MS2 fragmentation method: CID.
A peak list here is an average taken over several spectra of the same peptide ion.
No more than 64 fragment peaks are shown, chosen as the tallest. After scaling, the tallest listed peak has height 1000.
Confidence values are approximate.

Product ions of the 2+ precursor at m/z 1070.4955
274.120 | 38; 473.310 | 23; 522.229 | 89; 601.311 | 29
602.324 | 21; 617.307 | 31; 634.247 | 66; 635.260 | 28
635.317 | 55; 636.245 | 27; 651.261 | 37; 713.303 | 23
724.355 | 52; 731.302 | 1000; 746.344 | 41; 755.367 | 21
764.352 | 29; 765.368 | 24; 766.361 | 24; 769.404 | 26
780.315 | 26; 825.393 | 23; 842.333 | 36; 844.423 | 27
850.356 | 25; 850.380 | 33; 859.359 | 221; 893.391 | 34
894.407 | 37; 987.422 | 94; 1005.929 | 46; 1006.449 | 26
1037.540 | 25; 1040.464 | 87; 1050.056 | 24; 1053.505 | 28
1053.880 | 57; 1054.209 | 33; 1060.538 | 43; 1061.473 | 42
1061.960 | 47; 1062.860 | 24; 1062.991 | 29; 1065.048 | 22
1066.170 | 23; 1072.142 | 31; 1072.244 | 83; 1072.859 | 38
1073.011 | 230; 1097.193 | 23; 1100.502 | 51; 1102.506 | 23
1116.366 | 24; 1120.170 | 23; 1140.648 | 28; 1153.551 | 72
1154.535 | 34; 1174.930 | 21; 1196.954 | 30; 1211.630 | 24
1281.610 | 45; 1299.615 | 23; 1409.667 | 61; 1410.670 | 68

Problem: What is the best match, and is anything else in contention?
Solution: LC(+57.02)FTLEEFLQQPPC(+57.02)DSR (0.99)

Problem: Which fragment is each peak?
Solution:
| m/z | ion |
|---|---|
| 634.247 | y5 |
| 731.302 | y6 |
| 859.359 | y7 |
| 987.422 | y8 |
| 1100.502 | y9 |
| 274.120 | b2 |
| 522.229 | b4 |
| 635.317 | b5 |
| 764.352 | b6 |
| 893.391 | b7 |
| 1040.464 | b8 |
| 1153.551 | b9 |
| 1281.610 | b10 |
| 1409.667 | b11 |
| 713.303 | y6-18 |
| 842.333 | y7-17 |
| 617.307 | b5-18 |
| 746.344 | b6-18 |
| 1061.473 | precursor-18^2 |
| 1061.960 | precursor-17^2 |
| 635.260 | y5 isotope |
| 765.368 | b6 isotope |
| 766.361 | b6 2nd isotope |
| 894.407 | b7 isotope |
| 1154.535 | b9 isotope |
| 1410.670 | b11 isotope |

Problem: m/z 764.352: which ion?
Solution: The ion b6 accounts for m/z 764.352: the first 6 residues (LCFTLE), charge 1+.

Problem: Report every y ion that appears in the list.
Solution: y5, y6, y7, y8 and y9.

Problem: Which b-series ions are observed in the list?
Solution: b2, b4, b5, b6, b7, b8, b9, b10 and b11.

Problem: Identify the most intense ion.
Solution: That peak, m/z 731.302, is y6: the last 6 residues (PPCDSR), charge 1+.